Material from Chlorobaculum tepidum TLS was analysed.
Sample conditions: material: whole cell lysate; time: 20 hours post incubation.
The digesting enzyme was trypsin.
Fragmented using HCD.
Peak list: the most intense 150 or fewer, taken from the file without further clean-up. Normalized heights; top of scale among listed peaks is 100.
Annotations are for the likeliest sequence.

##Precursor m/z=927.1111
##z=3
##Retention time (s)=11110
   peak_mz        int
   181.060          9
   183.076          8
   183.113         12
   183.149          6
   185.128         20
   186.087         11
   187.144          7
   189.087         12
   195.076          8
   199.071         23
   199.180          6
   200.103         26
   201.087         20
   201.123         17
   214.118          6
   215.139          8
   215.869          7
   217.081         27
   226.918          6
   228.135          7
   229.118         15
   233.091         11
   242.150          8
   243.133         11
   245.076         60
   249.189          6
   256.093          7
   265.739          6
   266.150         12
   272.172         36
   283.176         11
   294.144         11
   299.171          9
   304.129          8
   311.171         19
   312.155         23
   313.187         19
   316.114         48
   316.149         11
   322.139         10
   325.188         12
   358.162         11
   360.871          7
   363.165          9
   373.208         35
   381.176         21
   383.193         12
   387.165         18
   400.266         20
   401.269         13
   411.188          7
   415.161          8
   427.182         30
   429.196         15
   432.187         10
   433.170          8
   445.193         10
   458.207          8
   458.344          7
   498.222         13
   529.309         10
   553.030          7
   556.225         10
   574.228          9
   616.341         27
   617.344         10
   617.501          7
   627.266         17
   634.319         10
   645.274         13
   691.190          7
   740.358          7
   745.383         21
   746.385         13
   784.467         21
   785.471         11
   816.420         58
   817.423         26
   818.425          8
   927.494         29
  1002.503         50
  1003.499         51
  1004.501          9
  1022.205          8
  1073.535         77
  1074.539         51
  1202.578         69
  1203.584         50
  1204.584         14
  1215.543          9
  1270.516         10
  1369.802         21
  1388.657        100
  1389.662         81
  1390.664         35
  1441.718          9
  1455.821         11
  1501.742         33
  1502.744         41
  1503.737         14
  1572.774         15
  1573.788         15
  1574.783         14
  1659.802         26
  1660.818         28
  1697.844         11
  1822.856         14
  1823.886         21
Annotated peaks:
y2 +PR: 272.17
y3 +K: 400.27
y4 +E: 529.31
y5 +S: 616.34
y6 +E: 745.38
y7 +A: 816.42
y8 +W: 1002.50
y9 +A: 1073.54
y10 +E: 1202.58
y11 +W: 1388.66
y12 +L: 1501.74
y13 +A: 1572.77
y14 +S: 1659.80
b2 +ES: 217.08
b4 +LD: 445.19
b6 +EA: 645.27
b2-H2O: 199.07
b3-H2O: 312.16
b4-H2O: 427.18
b5-H2O: 556.23
b6-H2O: 627.27
a2: 189.09
int. EA-H2O: 183.08
int. SL-H2O: 183.11
int. AL: 185.13
int. AQ: 200.10
int. EA: 201.09
int. SL: 201.12
int. LD: 229.12
int. DE: 245.08
int. YSA-H2O: 304.13
int. LAQ: 313.19
int. DEA: 316.11
int. SLD: 316.15
int. YSA: 322.14
int. LDE: 358.16
int. AQY: 363.17
int. WEA: 387.17
int. LDEA: 429.20
y5 isotope: 617.34
y6 isotope: 746.39
y7 isotope: 817.42
y7 2nd isotope: 818.43
y8 isotope: 1003.50
y8 2nd isotope: 1004.50
y9 isotope: 1074.54
y10 isotope: 1203.58
y10 2nd isotope: 1204.58
y11 isotope: 1389.66
y11 2nd isotope: 1390.66
y12 isotope: 1502.74
y12 2nd isotope: 1503.74
y13 isotope: 1573.79
y13 2nd isotope: 1574.78
y14 isotope: 1660.82
Peptide: ESLDEALAQYSALWEAWAESEKPR
Confidence: almost certain, 99%
Molecular formula: C124H183N31O42
Mass error: -0.8 ppm
Explained intensity: 72%
Bond coverage: 16 of 23
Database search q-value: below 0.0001
Protein match: DNA helicase, putative (CT1622, Q8KC08)
Residues: 127-150
Taxon: Chlorobaculum tepidum
Neutral mass: 2778.311 Da
Residues whose order the peaks leave open: E1-S2, L3-D4, E5-A6, L7-Y10, P23-R24